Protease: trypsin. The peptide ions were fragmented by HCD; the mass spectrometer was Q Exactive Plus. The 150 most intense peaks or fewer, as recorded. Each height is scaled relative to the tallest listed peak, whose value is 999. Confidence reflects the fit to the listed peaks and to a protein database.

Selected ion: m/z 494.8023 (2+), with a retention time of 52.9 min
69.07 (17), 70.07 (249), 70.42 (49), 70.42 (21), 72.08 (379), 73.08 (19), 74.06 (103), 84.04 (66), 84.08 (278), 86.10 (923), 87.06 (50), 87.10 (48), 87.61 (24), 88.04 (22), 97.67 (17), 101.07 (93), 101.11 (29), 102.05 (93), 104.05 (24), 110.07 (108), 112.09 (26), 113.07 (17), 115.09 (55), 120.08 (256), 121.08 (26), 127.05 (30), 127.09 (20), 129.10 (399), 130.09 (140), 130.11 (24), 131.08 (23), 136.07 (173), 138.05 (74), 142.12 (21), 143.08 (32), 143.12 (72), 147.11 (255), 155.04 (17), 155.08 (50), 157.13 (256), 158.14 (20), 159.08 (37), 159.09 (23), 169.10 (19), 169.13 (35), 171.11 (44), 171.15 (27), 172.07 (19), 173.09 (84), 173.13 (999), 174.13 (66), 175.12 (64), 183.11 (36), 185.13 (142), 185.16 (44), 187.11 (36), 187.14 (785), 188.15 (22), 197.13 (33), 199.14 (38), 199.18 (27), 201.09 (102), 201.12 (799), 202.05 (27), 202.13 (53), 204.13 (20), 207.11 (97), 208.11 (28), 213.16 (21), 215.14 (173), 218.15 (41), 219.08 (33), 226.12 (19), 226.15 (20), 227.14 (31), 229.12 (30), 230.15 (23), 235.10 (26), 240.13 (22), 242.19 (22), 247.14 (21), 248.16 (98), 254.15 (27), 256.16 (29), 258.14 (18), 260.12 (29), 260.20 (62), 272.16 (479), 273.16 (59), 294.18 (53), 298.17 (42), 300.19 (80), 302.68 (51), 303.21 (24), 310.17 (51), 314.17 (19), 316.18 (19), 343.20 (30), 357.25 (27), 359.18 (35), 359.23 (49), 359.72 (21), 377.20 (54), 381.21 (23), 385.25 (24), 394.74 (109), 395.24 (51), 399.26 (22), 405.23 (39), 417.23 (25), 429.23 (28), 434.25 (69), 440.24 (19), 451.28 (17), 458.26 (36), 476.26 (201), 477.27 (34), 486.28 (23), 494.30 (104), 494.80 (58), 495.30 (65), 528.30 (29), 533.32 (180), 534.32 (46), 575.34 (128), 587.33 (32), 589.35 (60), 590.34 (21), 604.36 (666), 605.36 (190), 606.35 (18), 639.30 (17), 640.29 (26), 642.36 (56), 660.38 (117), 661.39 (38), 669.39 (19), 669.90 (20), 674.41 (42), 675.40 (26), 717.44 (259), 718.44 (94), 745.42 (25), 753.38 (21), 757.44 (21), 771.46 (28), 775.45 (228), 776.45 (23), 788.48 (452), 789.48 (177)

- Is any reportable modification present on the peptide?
  Nope.

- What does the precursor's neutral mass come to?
  The neutral mass is 987.590 Da, from (m/z − 1.00728) × 2.

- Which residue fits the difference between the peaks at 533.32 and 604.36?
  The gap amounts to 71.04; the matching residue is alanine (A) at residue mass 71.04.

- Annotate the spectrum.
  y1 147.11, y2 303.21, y3 434.25, y4 533.32, y5 604.36, y5^2 302.68, y6 717.44, y6^2 359.23, y7 788.48, y7^2 394.74, y8^2 451.28, b2 201.12, b3 272.16, b4 385.25, y1-H2O 129.10, y1-NH3 130.09, y3-NH3 417.23, y5-NH3 587.33, y7-NH3 771.46, b2-H2O 183.11, b3-H2O 254.15, a2 173.13, a4 357.25, internal-AV-CO 143.12, internal-LA-CO 157.13, internal-AV 171.11, internal-LA 185.13, internal-AIA 256.16, immonium V 72.08, immonium K-NH3 84.08, immonium L/I 86.10, immonium K 101.11, immonium M 104.05, immonium R-NH3 112.09, immonium V iso1 73.08, immonium L/I iso1 87.10, y1-H2O iso1 130.11, internal-LA-CO iso1 158.14, a2 iso1 174.13, b2 iso1 202.13, b3 iso1 273.16, y7^2 iso1 395.24, y4 iso1 534.32, y5 iso1 605.36, y6 iso1 718.44, y7 iso1 789.48

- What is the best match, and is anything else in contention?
  SLAIAVMRK
Certainty: high